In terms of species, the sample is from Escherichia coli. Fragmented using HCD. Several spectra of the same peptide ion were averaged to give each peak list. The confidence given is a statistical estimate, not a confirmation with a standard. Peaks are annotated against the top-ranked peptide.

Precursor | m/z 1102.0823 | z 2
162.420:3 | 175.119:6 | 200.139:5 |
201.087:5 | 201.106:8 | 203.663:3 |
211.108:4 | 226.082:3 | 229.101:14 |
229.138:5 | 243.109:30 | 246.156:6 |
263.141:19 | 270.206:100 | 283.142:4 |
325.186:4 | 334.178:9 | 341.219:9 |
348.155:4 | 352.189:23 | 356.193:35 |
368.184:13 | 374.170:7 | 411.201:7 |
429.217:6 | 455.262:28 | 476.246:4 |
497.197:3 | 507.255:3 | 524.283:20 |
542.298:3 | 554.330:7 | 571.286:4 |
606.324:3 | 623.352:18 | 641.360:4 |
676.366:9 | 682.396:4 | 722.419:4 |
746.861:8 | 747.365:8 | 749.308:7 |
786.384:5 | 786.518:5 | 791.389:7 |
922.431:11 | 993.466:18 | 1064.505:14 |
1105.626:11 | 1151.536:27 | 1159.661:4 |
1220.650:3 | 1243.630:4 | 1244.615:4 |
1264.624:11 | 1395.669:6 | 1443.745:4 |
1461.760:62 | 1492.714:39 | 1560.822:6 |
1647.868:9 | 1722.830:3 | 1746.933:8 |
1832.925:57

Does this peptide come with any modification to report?
No, there is none to report.

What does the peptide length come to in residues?
Residue count: 20.

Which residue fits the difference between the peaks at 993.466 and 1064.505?
It works out to 71.039, which fits alanine (A) (residue mass 71.037).

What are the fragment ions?
175.119 (y1+), 246.156 (y2+), 476.246 (y4+), 676.366 (y6+), 791.389 (y7+), 922.431 (y8+), 993.466 (y9+), 1064.505 (y10+), 1151.536 (y11+), 1264.624 (y12+), 1395.669 (y13+), 1492.714 (y14+), 746.861 (y14++), 1832.925 (y17+), 325.186 (int NIP), 341.219 (int LNI), 429.217 (int PMLS), 455.262 (int IPML), 571.286 (int PMLSAA), 747.365 (y14++ iso1)

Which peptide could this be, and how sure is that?
TIRLNIPMLSAAMDTVTEAR [confident, 99%]

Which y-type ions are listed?
y1, y2, y4, y6, y7, y8, y9, y10, y11, y12, y13, y14 and y17.

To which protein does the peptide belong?
Inosine-5'-monophosphate dehydrogenase (guaB, P0ADG7), residues 37 to 56.

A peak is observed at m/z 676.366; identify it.
You are looking at y6+ at m/z 676.366, which corresponds to the last 6 residues (TVTEAR), charge 1+.